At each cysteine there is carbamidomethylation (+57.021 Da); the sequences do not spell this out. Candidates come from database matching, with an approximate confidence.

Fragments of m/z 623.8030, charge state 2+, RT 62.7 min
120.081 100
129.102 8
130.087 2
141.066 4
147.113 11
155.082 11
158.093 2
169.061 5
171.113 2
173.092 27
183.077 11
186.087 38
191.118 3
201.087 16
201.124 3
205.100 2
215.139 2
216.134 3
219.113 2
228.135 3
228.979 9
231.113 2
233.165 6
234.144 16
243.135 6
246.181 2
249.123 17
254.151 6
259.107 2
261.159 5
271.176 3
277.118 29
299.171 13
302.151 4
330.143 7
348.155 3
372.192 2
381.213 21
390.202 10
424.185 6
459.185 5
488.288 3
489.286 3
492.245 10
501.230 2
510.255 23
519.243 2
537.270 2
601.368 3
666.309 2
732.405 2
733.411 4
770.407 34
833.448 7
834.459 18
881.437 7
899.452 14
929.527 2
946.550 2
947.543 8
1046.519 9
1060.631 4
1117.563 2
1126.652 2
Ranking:
1) EAFEFIEFSK (99%)
Modifications: none; Precursor mass error: -0.2 ppm; Backbone bonds with an ion: 8 of 9; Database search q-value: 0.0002
Ion assignments: 147.11 y1 +K; 234.14 y2 +S; 381.21 y3 +F; 510.26 y4 +E; 770.41 y6 +FI; 899.45 y7 +E; 1046.52 y8 +F; 1117.56 y9 +A; 201.09 b2 +EA; 348.16 b3 +F; 129.10 y1-H2O; 130.09 y1-NH3; 216.13 y2-H2O; 492.25 y4-H2O; 881.44 y7-H2O; 183.08 b2-H2O; 330.14 b3-H2O; 459.19 b4-H2O; 173.09 a2; 191.12 internal AF-CO; 215.14 internal IE-CO; 219.11 internal AF; 233.17 internal FI-CO; 243.14 internal IE; 249.12 internal FE-CO; 259.11 internal FE-H2O; 261.16 internal FI; 277.12 internal FE; 372.19 internal EFI-H2O; 390.20 internal EFI; 424.19 internal FEF; 519.24 internal EFIE; 537.27 internal FEFI; 120.08 immonium F

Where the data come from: Experimental condition: organism: Metallosphaera javensis; material: whole cells; treatment: none (host monoculture). Cleavage enzyme: trypsin. Spectra were acquired by HCD fragmentation; the instrument was Orbitrap Exploris 480.